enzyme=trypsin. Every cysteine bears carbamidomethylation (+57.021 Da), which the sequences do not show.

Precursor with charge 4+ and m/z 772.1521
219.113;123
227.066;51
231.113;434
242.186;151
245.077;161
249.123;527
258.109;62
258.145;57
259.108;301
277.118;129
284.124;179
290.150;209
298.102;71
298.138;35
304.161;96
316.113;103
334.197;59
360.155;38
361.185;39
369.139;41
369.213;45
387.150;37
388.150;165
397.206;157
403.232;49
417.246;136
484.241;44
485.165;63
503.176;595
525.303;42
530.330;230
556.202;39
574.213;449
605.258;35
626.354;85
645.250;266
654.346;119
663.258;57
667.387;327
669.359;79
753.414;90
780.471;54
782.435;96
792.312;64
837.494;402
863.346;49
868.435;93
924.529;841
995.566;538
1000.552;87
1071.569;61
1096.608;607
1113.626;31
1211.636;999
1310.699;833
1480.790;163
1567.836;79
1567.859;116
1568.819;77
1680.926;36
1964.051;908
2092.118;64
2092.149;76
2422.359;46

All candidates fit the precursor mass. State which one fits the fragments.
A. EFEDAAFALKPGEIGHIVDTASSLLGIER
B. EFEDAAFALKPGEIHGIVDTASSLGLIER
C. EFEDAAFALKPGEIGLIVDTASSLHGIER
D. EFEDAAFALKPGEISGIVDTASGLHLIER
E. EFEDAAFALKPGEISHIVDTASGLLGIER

D
How many b and y ions match? 8 for A, 9 for B, 8 for C, 18 for D and 9 for E.

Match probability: 99%
Marked peaks:
304.161 y2
417.246 y3
530.330 y4
667.387 y5
334.197 y5(2+)
780.471 y6
837.494 y7
924.529 y8
995.566 y9
1096.608 y10
1211.636 y11
1310.699 y12
1567.836 y15
1680.926 y16
1964.051 y19
2092.149 y20
277.118 b2
663.258 b6
259.108 b2-H2O
388.150 b3-H2O
503.176 b4-H2O
574.213 b5-H2O
645.250 b6-H2O
792.312 b7-H2O
863.346 b8-H2O
249.123 a2
219.113 int AF
227.066 int ED-H2O
242.186 int LK
245.077 int ED
258.109 int DAA
258.145 int ISG
284.124 int PGE
290.150 int AAF
298.102 int EDA-H2O
316.113 int EDA
361.185 int AAFA
387.150 int EDAA
397.206 int PGEI
403.232 int AFAL
484.241 int PGEIS